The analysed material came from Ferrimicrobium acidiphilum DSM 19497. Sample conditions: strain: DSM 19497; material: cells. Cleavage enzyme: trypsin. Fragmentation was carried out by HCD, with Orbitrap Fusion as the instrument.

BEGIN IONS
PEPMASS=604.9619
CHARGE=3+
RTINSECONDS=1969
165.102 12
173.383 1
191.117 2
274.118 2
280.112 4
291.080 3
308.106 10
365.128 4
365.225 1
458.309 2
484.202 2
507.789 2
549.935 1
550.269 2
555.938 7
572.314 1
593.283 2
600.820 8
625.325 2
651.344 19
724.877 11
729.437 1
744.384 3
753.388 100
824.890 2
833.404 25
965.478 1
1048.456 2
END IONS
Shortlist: {"FC[Carbamidomethyl]GFTGELGDRDLIGR": "99%"}
Mods: carbamidomethylation on C2; Theoretical neutral mass: 1811.8625 Da; Intensity explained: 86%; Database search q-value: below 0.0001; Taxon: Ferrimicrobium acidiphilum; Order taken from the database: L8-D10, R11-D12, L13-R16
Interpreted peaks: 280.11 a2, 308.11 b2, 365.13 b3, 365.23 y6^2, 458.31 y4, 507.79 y9^2, 555.94 y15^3, 572.31 y10^2, 600.82 y11^2, 651.34 y12^2, 724.88 y13^2, 729.44 y6, 744.38 y14-H2O^2, 753.39 y14^2, 824.89 y15-NH3^2, 833.40 y15^2